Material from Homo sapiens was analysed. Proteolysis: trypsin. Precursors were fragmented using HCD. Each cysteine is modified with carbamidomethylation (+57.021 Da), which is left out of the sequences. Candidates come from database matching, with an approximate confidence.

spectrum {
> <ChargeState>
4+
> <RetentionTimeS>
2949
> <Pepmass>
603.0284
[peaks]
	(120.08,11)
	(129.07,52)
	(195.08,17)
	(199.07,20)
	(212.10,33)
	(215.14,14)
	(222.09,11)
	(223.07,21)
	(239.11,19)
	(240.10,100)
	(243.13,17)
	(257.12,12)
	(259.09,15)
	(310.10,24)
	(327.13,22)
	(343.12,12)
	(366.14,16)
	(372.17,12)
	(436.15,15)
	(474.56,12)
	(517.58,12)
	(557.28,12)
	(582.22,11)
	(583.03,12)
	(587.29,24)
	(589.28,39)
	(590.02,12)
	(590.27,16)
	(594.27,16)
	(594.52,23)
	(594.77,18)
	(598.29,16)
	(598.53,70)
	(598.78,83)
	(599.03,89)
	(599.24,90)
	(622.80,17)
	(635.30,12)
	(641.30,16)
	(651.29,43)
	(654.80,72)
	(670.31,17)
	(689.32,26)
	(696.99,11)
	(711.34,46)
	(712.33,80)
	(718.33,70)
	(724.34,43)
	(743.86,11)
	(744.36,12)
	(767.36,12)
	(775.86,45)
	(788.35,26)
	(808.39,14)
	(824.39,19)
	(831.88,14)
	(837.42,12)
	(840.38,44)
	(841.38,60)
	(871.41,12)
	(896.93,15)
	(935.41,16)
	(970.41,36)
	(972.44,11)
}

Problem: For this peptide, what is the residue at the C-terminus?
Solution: Arginine, R.

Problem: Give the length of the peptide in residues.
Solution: 20 residues in total.

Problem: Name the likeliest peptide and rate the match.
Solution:
  QQSGSELEELMNKFHSM[Oxidation]NQR [99%]

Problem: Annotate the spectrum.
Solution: 120.08 is imm. F; 215.14 is EL-CO internal; 239.11 is b2-H2O; 240.10 is b2-NH3; 243.13 is EL internal; 257.12 is b2; 259.09 is EE internal; 327.13 is b3-NH3; 372.17 is ELE internal; 474.56 is y11+++; 517.58 is y12+++; 557.28 is y9-CH4SO++; 587.29 is y5-CH4SO; 589.28 is y9++; 598.29 is y14+++; 598.53 is precursor-H2O++++; 598.78 is precursor-NH3++++; 599.03 is precursor-NH3++++ M+1; 599.24 is b6-H2O; 622.80 is y10-CH4SO++; 641.30 is y15+++; 651.29 is y5; 654.80 is y10++; 670.31 is y16+++; 689.32 is y17+++; 711.34 is y11++; 712.33 is b7-H2O; 718.33 is y18+++; 743.86 is y12-CH4SO++; 744.36 is y12-CH4SO++ M+1; 767.36 is y12-NH3++; 775.86 is y12++; 788.35 is y6; 808.39 is y13-CH4SO++; 831.88 is y13-NH3++; 840.38 is y13++; 871.41 is y7-CH4SO; 896.93 is y14++; 935.41 is y7; 970.41 is b9-H2O

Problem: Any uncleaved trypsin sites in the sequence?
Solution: It contains 1, located after K13.

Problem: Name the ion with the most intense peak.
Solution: m/z 240.10 corresponds to b2-NH3, i.e. the first 2 residues (QQ), charge 1+ after loss of ammonia.

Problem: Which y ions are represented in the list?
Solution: y5, y6, y7, y9, y10, y11, y12, y13, y14, y15, y16, y17 and y18.

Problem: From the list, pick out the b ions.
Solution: b2.